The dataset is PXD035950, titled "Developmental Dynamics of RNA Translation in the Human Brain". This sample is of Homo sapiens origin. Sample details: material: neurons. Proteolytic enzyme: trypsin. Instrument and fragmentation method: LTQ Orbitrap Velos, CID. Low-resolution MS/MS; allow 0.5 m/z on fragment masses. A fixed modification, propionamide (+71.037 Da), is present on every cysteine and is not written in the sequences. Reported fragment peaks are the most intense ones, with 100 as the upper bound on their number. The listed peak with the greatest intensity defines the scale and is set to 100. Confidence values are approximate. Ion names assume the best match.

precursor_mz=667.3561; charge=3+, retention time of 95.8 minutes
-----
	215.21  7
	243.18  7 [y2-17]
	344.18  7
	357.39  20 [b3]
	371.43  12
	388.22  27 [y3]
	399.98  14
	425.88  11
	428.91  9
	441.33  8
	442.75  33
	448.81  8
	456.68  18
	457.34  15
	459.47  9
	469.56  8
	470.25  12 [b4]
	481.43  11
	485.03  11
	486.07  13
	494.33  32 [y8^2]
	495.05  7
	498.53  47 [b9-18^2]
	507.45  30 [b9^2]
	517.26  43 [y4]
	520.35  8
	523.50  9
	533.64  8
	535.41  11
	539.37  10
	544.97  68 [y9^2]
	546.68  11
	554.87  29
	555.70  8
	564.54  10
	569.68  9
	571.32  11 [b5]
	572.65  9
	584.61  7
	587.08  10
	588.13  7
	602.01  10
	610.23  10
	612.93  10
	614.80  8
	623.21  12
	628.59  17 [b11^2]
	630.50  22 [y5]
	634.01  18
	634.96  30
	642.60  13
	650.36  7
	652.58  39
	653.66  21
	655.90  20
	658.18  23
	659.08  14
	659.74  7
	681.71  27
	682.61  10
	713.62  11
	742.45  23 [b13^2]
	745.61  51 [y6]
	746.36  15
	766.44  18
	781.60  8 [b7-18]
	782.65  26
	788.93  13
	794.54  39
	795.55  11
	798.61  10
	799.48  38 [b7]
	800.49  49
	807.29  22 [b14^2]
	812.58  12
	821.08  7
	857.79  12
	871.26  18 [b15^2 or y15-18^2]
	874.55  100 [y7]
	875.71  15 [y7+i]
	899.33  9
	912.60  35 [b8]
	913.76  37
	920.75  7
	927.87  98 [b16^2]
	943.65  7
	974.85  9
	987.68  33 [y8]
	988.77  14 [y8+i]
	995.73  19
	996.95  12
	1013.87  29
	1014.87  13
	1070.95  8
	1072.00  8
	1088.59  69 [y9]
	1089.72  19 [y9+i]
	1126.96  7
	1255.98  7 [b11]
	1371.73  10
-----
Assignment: LQDLTNNITLEDLEQLK (prob. 0.99)
Theoretical neutral mass: 1999.0474 Da
Cleavages seen: 12 of 16
Taxon: Homo sapiens
Precursor neutral mass: 1999.046 Da
Order not fixed by the main ion series: L1-D3, Q15-L16